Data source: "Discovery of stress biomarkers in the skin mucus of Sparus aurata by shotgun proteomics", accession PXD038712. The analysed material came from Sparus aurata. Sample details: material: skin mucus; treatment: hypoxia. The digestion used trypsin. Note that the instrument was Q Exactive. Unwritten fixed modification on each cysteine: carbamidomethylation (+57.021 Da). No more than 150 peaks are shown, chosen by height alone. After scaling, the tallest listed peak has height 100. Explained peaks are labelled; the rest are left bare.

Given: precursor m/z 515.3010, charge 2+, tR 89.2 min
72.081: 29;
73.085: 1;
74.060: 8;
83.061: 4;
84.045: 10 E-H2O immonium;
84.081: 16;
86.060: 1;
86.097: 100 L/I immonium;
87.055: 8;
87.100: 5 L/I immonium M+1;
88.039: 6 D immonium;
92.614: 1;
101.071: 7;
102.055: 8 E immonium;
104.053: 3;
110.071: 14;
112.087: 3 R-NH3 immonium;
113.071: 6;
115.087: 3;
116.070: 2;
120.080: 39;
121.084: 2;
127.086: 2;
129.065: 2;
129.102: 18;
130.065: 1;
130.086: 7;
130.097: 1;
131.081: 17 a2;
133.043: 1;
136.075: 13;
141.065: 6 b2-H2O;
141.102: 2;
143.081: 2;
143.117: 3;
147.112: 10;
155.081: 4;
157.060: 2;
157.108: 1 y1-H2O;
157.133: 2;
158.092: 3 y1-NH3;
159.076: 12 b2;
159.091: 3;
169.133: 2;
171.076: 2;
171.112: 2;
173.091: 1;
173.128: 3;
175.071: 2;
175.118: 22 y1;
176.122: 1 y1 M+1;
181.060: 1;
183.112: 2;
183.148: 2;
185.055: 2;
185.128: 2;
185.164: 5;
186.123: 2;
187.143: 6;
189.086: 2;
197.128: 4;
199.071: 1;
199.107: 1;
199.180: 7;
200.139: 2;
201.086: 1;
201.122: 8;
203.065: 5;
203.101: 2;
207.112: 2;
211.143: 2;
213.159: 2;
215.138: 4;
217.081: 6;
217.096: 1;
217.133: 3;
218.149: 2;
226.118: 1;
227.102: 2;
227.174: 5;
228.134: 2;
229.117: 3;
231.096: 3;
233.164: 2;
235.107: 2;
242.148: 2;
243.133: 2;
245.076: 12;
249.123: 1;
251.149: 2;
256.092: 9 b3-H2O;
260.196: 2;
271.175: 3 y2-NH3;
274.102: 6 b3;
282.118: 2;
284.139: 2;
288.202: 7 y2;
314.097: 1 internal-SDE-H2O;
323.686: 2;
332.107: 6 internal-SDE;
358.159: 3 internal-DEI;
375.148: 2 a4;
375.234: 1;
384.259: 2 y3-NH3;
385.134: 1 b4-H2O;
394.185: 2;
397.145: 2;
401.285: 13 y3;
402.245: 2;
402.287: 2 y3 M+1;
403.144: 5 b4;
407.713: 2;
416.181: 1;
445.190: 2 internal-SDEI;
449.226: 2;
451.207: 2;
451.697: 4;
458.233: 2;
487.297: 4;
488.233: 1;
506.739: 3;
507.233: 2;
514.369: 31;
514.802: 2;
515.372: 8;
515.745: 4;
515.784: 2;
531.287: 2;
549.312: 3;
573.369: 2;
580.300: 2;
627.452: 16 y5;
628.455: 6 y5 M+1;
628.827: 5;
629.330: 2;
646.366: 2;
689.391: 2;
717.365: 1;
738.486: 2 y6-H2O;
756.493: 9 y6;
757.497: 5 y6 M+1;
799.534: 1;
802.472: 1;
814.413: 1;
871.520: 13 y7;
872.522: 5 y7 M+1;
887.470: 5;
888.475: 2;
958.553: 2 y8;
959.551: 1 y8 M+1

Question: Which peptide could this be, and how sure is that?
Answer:
1. ASDEILLLR: confident

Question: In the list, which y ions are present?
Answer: y1, y2, y3, y5, y6, y7 and y8.

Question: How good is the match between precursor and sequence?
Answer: Calculated m/z 515.3006 implies an error of +0.8 ppm.

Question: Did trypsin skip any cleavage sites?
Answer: There are none.